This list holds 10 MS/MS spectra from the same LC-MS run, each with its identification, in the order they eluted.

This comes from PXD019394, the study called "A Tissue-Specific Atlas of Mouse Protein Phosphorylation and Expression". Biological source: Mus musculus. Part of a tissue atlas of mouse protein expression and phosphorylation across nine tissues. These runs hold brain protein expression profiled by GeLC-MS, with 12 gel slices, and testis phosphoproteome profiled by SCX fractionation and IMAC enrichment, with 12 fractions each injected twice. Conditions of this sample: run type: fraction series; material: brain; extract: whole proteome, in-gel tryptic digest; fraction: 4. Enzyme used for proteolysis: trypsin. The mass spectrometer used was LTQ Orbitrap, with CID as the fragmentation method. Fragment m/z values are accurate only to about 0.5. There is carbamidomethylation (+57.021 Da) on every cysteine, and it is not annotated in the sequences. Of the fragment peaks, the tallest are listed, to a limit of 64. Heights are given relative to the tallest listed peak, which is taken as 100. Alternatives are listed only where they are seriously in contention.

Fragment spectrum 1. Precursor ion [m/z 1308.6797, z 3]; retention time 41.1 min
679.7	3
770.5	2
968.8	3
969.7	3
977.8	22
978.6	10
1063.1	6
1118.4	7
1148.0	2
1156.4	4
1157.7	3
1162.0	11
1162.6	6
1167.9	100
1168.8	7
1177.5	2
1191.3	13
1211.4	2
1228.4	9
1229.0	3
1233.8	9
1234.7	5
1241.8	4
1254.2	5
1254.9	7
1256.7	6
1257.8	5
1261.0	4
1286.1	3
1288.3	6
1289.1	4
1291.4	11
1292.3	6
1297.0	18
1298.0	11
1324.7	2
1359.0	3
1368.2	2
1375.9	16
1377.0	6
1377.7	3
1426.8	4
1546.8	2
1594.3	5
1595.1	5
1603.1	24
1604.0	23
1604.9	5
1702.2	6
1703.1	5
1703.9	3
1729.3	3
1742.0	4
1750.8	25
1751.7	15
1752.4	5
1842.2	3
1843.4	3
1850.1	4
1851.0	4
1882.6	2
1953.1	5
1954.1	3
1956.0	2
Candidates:
- QPQAPPTPQQTPATQTQGLPTQAQATPQHQQQHLLK: 0.90
Bonds covered: 9 of 35; Precursor neutral mass: 3923.017 Da
Ion assignments: y17(2+) (977.8), y33(3+) (1191.3), y34(3+) (1233.8), y10 (1256.7), y10 iso1 (1257.8), y23(2+) (1291.4), b13-18 (1324.7), y25(2+) (1375.9), y29(2+) (1603.1), y31(2+) (1702.2), y32(2+) (1750.8), y34(2+) (1850.1), b19-18 (1953.1)

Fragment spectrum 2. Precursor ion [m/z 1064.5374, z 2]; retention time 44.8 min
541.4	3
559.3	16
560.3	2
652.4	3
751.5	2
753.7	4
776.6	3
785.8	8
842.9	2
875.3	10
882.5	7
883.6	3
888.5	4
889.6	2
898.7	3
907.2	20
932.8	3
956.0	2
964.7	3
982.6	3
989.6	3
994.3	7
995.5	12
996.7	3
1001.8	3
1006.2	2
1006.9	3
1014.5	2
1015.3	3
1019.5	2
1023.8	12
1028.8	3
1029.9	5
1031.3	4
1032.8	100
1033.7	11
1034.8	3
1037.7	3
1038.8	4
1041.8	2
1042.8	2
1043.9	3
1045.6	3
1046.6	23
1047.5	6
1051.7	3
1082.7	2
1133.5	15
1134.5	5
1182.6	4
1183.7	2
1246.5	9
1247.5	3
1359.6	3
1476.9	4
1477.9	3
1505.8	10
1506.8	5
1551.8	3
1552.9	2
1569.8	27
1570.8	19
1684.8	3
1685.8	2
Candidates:
- SLDKDPLLLSGTHVM[+15.9949]EGSGR: 0.99
Bonds covered: 9 of 19; Precursor neutral mass: 2127.060 Da
Ion assignments: b5-18 (541.4), b5 (559.3), b5 iso1 (560.3), y6 (652.4), y16(2+) (842.9), b8 (882.5), b8 iso1 (883.6), y8 (888.5), y8 iso1 (889.6), y17(2+) (907.2), y9 (989.6), b9 (995.5), b9 iso1 (996.7), y10 (1046.6), y10 iso1 (1047.5), b10 (1082.7), y11 (1133.5), y11 iso1 (1134.5), y12 (1246.5), y12 iso1 (1247.5), b14 (1476.9), b14 iso1 (1477.9), y15-18 (1551.8), y15 (1569.8), y15 iso1 (1570.8), y16 (1684.8), y16 iso1 (1685.8)

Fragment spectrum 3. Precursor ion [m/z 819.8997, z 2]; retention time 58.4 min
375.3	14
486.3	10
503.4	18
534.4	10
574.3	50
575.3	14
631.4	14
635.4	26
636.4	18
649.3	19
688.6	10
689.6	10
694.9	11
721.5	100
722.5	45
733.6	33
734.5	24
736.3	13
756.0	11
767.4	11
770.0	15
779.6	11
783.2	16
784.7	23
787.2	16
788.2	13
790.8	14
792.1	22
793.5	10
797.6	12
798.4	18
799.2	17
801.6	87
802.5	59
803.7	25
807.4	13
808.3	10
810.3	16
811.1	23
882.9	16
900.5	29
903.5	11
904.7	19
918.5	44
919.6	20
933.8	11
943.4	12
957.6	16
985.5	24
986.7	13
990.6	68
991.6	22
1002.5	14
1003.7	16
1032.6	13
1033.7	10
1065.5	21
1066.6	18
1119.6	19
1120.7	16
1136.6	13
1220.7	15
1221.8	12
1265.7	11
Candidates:
- SDSETEGLVFAQDLK: 0.99
Bonds covered: 7 of 14; Precursor neutral mass: 1637.785 Da
Ion assignments: y3 (375.3), y4-17 (486.3), y4 (503.4), y5 (574.3), y5 iso1 (575.3), b6 (649.3), y6 (721.5), y6 iso1 (722.5), p-18(2+) (811.1), b9-18 (900.5), b9 (918.5), b9 iso1 (919.6), y9 (990.6), y9 iso1 (991.6), b10 (1065.5), y10 (1119.6), y10 iso1 (1120.7), b11 (1136.6), y11 (1220.7), y11 iso1 (1221.8)

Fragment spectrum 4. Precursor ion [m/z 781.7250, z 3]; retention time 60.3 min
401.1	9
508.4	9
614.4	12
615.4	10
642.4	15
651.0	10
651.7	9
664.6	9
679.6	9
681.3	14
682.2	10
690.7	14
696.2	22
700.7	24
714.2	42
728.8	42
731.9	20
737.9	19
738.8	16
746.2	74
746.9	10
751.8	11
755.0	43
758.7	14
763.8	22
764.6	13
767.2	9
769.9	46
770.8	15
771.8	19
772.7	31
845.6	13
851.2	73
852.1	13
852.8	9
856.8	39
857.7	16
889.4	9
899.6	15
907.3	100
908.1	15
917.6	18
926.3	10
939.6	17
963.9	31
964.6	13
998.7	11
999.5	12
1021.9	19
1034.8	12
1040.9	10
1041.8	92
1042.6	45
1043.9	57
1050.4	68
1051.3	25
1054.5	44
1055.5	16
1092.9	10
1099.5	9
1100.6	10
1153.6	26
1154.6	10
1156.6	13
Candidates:
- CPCLTGLDVTGKPVYTLTYGK: 0.99
Bonds covered: 11 of 20; Precursor neutral mass: 2342.153 Da
Ion assignments: b12(2+) (651.7), y12(2+) (664.6), b13(2+) (700.7), y13(2+) (714.2), y20(3+) (728.8), y14(2+) (771.8), y7 (845.6), y16(2+) (856.8), y17(2+) (907.3), b8 (917.6), y18(2+) (963.9), y9 (1041.8), y9 iso1 (1042.6), y19(2+) (1043.9), b20(2+) or b10-18 (1099.5)

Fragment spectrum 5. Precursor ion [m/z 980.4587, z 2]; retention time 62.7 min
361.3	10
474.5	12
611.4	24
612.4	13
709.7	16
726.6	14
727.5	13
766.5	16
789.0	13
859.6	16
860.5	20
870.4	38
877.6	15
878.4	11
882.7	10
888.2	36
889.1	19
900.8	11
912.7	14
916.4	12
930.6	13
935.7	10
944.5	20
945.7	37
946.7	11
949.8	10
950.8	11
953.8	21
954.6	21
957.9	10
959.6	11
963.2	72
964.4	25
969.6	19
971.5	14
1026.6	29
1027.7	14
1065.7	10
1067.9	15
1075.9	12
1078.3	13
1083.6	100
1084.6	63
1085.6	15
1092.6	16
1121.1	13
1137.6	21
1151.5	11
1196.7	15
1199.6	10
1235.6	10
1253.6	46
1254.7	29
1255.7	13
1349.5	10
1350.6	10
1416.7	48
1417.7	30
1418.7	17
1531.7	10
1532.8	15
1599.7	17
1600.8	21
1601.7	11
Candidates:
- GQGWDYGIGGGWDHISVR: 0.99
Bonds covered: 11 of 17; Precursor neutral mass: 1958.903 Da
Ion assignments: y3 (361.3), y4 (474.5), y5 (611.4), y14(2+) (766.5), y15(2+) or b8-18 (859.6), y16(2+) (888.2), b9-18 (916.4), y8 (969.6), p-18(2+) (971.5), y9 (1026.6), y9 iso1 (1027.7), y10 (1083.6), y10 iso1 (1084.6), y11 (1196.7), y12 (1253.6), y12 iso1 (1254.7), b13 (1349.5), b13 iso1 (1350.6), y13 (1416.7), y13 iso1 (1417.7), y14 (1531.7), b15 (1599.7), b15 iso1 (1600.8)

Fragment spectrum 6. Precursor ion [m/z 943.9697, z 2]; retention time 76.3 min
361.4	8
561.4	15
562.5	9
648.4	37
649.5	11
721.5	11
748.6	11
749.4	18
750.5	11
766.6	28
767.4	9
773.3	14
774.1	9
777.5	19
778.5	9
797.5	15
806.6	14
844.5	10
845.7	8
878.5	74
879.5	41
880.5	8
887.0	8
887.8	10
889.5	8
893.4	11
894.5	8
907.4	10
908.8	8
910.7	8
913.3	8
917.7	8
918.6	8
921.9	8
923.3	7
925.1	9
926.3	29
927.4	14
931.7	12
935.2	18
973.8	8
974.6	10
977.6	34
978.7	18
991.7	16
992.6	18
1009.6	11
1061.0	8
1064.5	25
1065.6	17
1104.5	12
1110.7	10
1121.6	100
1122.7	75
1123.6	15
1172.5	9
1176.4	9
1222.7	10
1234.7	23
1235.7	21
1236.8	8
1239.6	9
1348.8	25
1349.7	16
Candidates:
- LYDFNLGSVTESSLWR: 0.99
Bonds covered: 11 of 15; Precursor neutral mass: 1885.925 Da
Ion assignments: y2 (361.4), y4 (561.4), y5 (648.4), y5 iso1 (649.5), y13(2+) or b6-18 (748.6), b6-17 (749.4), b6 (766.6), b6 iso1 (767.4), y6 (777.5), y6 iso1 (778.5), y7 (878.5), y7 iso1 (879.5), y15(2+) (887.8), p-18(2+) (935.2), y8 (977.6), y8 iso1 (978.7), b9-17 (992.6), b9 (1009.6), y9 (1064.5), y9 iso1 (1065.6), b10 (1110.7), y10 (1121.6), y10 iso1 (1122.7), b11-17 (1222.7), y11 (1234.7), y11 iso1 (1235.7), b11 (1239.6), y12 (1348.8), y12 iso1 (1349.7)

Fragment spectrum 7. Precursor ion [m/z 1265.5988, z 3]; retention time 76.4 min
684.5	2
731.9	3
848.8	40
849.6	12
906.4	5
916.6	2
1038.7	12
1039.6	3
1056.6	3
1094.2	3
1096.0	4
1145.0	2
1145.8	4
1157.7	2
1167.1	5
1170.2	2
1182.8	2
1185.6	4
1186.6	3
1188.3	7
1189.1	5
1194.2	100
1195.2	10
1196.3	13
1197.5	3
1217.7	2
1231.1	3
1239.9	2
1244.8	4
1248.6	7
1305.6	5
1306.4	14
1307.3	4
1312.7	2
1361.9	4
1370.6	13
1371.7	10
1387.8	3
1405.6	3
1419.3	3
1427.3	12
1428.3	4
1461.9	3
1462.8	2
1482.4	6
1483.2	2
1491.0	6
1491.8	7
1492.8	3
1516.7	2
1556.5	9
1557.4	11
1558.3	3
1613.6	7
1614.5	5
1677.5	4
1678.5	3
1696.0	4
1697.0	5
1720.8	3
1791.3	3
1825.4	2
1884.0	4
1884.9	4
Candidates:
- SEPQELMQLEGYTVDYTDPHPGLQGGQVFFNAVK: 0.90
Bonds covered: 10 of 33; Precursor neutral mass: 3793.775 Da
Ion assignments: y16(2+) (848.8), b9 (1056.6), b10 (1185.6), b10 iso1 (1186.6), b22(2+) (1244.8), y24(2+) (1305.6), y25(2+) (1370.6), b12 (1405.6), y14 (1461.9), y14 iso1 (1462.8), y28(2+) (1556.5), y30(2+) (1677.5), y16 (1696.0), y16 iso1 (1697.0), b15 (1720.8), b16 (1884.0), b16 iso1 (1884.9)

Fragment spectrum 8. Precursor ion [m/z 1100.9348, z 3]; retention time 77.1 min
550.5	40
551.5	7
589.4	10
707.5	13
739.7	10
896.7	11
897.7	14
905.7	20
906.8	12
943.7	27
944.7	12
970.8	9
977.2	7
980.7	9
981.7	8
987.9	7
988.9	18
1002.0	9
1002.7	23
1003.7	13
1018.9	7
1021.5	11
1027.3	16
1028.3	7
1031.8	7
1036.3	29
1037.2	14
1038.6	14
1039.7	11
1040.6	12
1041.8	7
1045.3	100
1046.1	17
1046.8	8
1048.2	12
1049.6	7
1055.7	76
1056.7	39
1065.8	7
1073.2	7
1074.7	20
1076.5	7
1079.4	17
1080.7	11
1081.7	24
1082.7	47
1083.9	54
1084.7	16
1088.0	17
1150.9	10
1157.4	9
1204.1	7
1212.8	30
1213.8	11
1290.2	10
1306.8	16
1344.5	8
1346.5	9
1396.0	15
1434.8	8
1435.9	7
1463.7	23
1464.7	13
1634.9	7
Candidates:
- HGLSSVDSLPLDELPSTVQLLPPPTPVPAPAR: 0.90
Bonds covered: 11 of 31; Precursor neutral mass: 3299.783 Da
Ion assignments: y11(2+) (550.5), y7 (707.5), b9 (896.7), y9 (905.7), y9 iso1 (906.8), b19(2+) (988.9), y10 (1002.7), y10 iso1 (1003.7), y20-18(2+) (1031.8), b20-18(2+) (1036.3), y20(2+) (1040.6), b20(2+) (1045.3), y11-18 (1081.7), y11-17 (1082.7), y12 (1212.8), y12 iso1 (1213.8), b26(2+) (1346.5), b27(2+) (1396.0), b14 (1463.7), b14 iso1 (1464.7)

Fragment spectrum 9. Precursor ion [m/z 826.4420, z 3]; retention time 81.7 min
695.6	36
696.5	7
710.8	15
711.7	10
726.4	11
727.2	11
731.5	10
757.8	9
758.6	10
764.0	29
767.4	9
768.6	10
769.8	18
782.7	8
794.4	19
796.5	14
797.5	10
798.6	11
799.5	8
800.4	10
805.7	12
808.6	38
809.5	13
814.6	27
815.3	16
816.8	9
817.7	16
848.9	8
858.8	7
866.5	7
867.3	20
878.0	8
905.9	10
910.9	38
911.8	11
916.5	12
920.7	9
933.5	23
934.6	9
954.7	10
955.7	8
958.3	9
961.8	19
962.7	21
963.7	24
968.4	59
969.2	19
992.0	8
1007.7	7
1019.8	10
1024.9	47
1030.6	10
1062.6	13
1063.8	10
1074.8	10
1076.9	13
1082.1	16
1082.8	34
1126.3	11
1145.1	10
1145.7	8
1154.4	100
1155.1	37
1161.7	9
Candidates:
- GLGSDLDSSLASLVGNLGISGTTSKK: 0.90
Bonds covered: 8 of 25; Precursor neutral mass: 2476.304 Da
Ion assignments: y15(2+) (731.5), b17(2+) (800.4), y18(2+) (867.3), y19(2+) (910.9), y20(2+) (968.4), y21(2+) (1024.9), y22(2+) (1082.1), y24(2+) (1154.4)

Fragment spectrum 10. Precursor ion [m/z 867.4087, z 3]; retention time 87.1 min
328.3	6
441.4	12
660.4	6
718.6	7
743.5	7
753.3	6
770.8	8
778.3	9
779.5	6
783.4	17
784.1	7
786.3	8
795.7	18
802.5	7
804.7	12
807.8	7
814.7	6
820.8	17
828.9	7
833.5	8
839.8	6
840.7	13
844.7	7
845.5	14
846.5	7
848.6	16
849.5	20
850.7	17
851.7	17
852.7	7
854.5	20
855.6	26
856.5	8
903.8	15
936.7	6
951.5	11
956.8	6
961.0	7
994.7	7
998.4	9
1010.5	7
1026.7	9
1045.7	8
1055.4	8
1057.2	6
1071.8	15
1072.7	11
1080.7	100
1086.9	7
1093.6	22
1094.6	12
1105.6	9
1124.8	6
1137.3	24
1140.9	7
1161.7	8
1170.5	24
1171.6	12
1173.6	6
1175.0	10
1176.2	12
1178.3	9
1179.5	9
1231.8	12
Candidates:
- DVILPEQSPGEFDFNEFFNLDK: 0.90
Bonds covered: 7 of 21; Precursor neutral mass: 2599.204 Da
Ion assignments: b3 (328.3), b4 (441.4), y11(2+) (718.6), y13-18(2+) (802.5), y15(2+) (903.8), y8 (1026.7), y18(2+) (1080.7), y19(2+) (1137.3), b20(2+) (1170.5), y9 (1173.6)